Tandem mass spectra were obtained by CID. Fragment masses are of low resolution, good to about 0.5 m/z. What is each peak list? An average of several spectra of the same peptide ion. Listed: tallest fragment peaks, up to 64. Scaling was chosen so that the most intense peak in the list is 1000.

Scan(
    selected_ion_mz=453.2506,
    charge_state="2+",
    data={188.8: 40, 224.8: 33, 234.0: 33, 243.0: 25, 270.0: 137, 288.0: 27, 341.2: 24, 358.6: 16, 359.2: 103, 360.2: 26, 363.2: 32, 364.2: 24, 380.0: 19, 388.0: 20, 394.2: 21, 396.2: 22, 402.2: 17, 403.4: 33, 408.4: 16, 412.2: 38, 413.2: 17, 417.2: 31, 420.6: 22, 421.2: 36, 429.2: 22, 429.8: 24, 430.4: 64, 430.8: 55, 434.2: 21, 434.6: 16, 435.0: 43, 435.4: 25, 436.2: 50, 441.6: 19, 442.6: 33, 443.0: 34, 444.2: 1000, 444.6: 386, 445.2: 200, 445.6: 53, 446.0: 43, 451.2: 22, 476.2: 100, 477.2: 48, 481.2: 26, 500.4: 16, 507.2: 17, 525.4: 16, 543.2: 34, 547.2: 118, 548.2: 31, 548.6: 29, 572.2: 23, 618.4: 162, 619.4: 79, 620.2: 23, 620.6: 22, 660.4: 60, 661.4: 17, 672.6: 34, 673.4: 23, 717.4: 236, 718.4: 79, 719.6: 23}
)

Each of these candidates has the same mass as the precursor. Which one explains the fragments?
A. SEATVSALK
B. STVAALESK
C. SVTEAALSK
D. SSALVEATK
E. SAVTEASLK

STVAALESK, candidate B. Series b and y, matched ions: 2 for A, 12 for B, 7 for C, 4 for D and 2 for E.

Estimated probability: 0.99
Peak labels: 444.2 parent-H2O²⁺; 717.4 y7; 618.4 y6; 270.0 b3-H2O; 547.2 y5; 359.2 b4; 476.2 y4; 619.4 y6 13C; 718.4 y7 13C; 412.2 b5-H2O; 543.2 b6; 234.0 y2; 363.2 y3; 548.2 y5 13C; 288.0 b3; 360.2 b4 13C; 341.2 b4-H2O